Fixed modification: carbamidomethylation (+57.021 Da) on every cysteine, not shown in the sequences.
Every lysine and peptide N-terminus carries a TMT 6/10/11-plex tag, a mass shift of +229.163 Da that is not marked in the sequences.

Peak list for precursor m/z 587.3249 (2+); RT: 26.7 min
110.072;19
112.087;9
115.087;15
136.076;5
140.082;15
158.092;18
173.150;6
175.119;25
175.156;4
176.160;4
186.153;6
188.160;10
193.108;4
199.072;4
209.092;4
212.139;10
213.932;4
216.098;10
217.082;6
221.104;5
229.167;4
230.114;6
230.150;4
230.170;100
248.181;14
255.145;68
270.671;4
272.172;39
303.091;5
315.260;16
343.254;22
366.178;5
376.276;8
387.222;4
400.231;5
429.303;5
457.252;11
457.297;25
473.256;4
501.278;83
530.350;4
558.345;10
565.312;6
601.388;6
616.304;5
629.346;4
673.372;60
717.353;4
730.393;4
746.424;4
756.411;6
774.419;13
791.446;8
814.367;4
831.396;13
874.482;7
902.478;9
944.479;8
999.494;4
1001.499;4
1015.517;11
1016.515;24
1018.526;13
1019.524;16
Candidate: LNTN(+0.98)TQPR
Confidence in the match: high
PTMs: deamidation on N4
Calculated mass: 1172.6352 Da
Intensity explained: 67%
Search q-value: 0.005
Protein match: Proteasome subunit beta (PF3D7_1328100, Q8I6T3)
Residues: 109-116
Measured neutral mass: 1172.635 Da
Order not shown by the fragments: none
Interpreted peaks: 112.087 imm R-NH3, 158.092 y1-NH3, 175.119 y1, 199.072 int TN(+0.98)-H2O, 216.098 int NT, 217.082 int TN(+0.98), 230.114 int TQ, 230.170 whole tag, 255.145 y2-NH3, 272.172 y2, 315.260 a1, 343.254 b1, 400.231 y3, 429.303 a2, 457.297 b2, 501.278 y4, 530.350 a3, 558.345 b3, 616.304 y5, 673.372 b4, 717.353 y6, 746.424 a5, 756.411 b5-H2O, 774.419 b5, 814.367 y7-NH3, 831.396 y7, 874.482 a6, 902.478 b6

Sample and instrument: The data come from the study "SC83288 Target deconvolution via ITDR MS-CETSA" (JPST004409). The sample derives from Plasmodium falciparum. Target deconvolution of the antimalarial compound SC83288 in live Plasmodium falciparum using isothermal dose-response mass spectrometry cellular thermal shift assay (ITDR-MS-CETSA). Cells were treated with a 10-point drug concentration range plus DMSO, heated at one of four temperatures (37, 50, 55, 60 °C), and the dose series was multiplexed by TMT labelling and split into 20 high-pH fractions per temperature. Recorded for this sample: run type: fraction series; material: live cells; treatment: SC83288 dose series and vehicle (DMSO); thermal challenge temperature: 37 °C; TMT channels: 10-point SC83288 concentration range and DMSO; fraction: 8. Protease for the digest: trypsin. Instrument: Q Exactive; fragmentation: HCD.